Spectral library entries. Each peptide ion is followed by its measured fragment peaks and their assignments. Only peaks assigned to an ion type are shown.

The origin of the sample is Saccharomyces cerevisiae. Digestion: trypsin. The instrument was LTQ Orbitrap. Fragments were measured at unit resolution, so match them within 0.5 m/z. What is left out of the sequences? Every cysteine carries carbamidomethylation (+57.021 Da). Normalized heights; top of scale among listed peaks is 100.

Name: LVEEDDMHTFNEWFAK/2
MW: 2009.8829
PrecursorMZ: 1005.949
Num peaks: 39
365.3 14 y3
551.4 41 y4
552.4 10 y4 M+1
586.2 14 b5
680.4 14 y5
701.2 20 b6
794.4 33 y6
795.5 16 y6 M+1
832.4 11 b7
835.4 34 y13++
899.8 66 y14++
941.5 75 y7
942.5 19 y7 M+1
951.5 11 b8-H2O
969.5 56 b8
970.6 31 b8 M+1
997.0 41 p-H2O++
1042.6 100 y8
1043.6 32 y8 M+1
1052.5 15 b9-H2O
1070.5 43 b9
1161.6 21 y9-H2O
1179.6 96 y9
1180.6 38 y9 M+1
1292.7 22 y10-H2O
1310.5 64 y10
1311.6 24 y10 M+1
1331.6 17 b11
1425.6 43 y11
1426.6 29 y11 M+1
1460.5 60 b12
1461.7 23 b12 M+1
1540.6 25 y12
1541.6 17 y12 M+1
1669.8 11 y13
1793.8 36 b14
1794.7 19 b14 M+1
1864.8 18 b15
1865.6 15 b15 M+1
Reliability: confident

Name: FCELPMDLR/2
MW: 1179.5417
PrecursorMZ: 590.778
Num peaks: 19
288.3 18 y2
290.2 3 b2-H2O
291.1 7 b2-NH3
308.1 27 b2
403.4 10 y3
404.4 2 y3 M+1
437.2 18 b3
522.2 8 a4
550.2 33 b4
551.3 1 b4 M+1
613.4 4 y5-H2O
614.5 1 y5-H2O M+1
631.5 100 y5
744.4 28 y6
778.4 2 b6
855.5 5 y7-H2O
873.4 72 y7
874.5 1 y7 M+1
893.3 14 b7
Reliability: confident

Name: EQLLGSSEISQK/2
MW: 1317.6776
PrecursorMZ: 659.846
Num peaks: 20
240.1 4 b2-H2O
353.3 29 b3-H2O
362.2 24 y3
371.3 4 b3
475.4 9 y4
484.5 3 b4
523.2 8 b5-H2O
531.5 9 y10++
604.3 7 y5
610.3 10 b6-H2O
628.4 6 b6
629.3 2 b6 M+1
691.5 19 y6
778.5 22 y7
817.5 5 y8-H2O
826.4 2 b8-H2O
835.4 100 y8
948.6 30 y9
957.4 6 b9
1061.6 12 y10
Reliability: confident